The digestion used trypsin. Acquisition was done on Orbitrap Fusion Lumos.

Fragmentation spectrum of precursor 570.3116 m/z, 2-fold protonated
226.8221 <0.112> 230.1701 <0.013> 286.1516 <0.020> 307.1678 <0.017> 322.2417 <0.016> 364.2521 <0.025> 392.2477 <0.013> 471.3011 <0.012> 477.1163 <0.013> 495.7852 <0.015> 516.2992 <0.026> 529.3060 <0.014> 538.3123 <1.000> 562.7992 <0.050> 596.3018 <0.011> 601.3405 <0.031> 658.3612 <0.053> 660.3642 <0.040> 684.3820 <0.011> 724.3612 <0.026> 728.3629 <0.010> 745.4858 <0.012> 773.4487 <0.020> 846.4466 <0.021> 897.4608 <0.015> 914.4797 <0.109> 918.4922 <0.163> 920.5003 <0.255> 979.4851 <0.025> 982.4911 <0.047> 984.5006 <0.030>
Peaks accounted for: [(601.3405, "y5"), (392.2477, "b1"), (596.3018, "b3"), (724.3612, "b4"), (286.1516, "y2-NH3"), (684.3820, "y6-CH4SO"), (660.3642, "b4-CH4SO"), (773.4487, "b5-CH4SO"), (364.2521, "a1"), (538.3123, "p-CH4SO²⁺")]
Best candidate: [TMTpro]-SM[Oxidation]GQIQR
Assignment confidence: leaning, 80%
Could also be: [TMTpro]-SM[Oxidation]GQLQR (doubtful, 10%)
These differ only by I and L, which have the same mass.